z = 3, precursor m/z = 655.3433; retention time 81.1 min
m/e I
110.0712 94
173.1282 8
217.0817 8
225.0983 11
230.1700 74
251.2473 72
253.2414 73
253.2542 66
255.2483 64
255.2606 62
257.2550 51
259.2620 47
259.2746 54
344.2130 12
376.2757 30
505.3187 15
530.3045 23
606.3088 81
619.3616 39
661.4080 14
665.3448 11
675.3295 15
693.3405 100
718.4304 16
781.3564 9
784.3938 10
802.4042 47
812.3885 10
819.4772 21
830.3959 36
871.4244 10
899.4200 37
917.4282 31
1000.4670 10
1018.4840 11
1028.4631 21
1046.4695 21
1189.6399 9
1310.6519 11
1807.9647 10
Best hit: (+229.16)-NFDSHSEVTVNEK(+229.16)
ID confidence: 99%
Not ruled out: n/a
Chemical formula: C79[13C]8H136N20[15N]2O29 | Share of listed intensity explained: 55% | Bonds covered: 11 of 12 | Protein match: Vitellogenin domain-containing protein (MGAL_10B060088, A0A8B6F476) | Location: 3001-3013 | Organism: Mytilus galloprovincialis
Matched peaks: y1 376.2757 | y2 505.3187 | y3 619.3616 | y4 718.4304 | y5 819.4772 | b1 344.2130 | b3 606.3088 | b4 693.3405 | b5 830.3959 | b6 917.4282 | b7 1046.4695 | b4-H2O 675.3295 | b5-H2O 812.3885 | b6-H2O 899.4200 | b7-H2O 1028.4631 | a4 665.3448 | a5 802.4042 | a7 1018.4840 | int. SE 217.0817 | int. SH 225.0983 | imm(H) 110.0712 | intact tag 230.1700

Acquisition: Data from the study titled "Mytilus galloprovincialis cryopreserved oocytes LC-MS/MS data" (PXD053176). This sample is of Mytilus galloprovincialis origin. Recorded for this sample: material: oocytes; multiplexed conditions: seawater control, DMSO 1.5 M, ethylene glycol 1.5 M, each cryoprotectant with flash freezing or monitored slow freezing; fraction: 3. The sample was digested using trypsin. MS instrument: LTQ Orbitrap Elite.